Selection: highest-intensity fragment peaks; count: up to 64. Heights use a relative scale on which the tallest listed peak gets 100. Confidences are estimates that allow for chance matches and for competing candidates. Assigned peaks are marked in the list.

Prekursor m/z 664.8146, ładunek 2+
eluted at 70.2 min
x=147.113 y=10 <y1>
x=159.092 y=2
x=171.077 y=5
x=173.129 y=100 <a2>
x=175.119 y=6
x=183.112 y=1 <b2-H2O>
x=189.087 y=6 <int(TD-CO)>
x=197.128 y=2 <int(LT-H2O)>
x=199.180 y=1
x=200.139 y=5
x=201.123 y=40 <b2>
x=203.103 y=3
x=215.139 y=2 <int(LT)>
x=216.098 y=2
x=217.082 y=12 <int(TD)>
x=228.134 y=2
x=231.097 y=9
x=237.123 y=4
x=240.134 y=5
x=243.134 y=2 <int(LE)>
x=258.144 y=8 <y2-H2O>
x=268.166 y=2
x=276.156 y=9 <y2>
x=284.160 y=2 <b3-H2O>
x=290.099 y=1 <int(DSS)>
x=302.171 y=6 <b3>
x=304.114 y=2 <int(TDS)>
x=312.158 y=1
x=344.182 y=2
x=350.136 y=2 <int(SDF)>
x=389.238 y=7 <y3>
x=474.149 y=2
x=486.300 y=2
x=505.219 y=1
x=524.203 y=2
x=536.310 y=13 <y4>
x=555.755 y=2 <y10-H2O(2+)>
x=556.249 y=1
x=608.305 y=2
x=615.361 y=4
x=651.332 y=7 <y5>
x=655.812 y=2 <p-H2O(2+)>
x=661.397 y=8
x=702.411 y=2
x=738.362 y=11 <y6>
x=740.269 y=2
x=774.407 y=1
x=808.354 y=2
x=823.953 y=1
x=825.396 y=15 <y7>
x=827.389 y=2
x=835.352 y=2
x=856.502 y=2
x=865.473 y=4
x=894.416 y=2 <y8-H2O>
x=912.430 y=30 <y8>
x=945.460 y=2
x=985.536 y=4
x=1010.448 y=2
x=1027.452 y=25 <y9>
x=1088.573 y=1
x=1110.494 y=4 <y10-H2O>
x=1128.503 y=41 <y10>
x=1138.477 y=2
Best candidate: SLTDSSSDFLEK (prob. 99%)
Modified residues: none
Theoretical neutral mass: 1327.6143 Da
Mass error: +0.2 ppm
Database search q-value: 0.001
From protein: Senataxin (Setx, A0A8I5ZYQ6)
Residues: 741-752
Termini: one end was not made by the enzyme
Order not fixed by the main ion series: S1-L2

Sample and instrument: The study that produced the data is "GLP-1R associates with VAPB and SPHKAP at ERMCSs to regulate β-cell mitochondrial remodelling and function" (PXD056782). The sample was prepared from Rattus norvegicus. Sample conditions: material: beta cell line (insulinoma cells); extract: anti-FLAG co-immunoprecipitate, on-bead tryptic digest. The peptides result from digestion with trypsin. These are HCD spectra acquired on Q Exactive.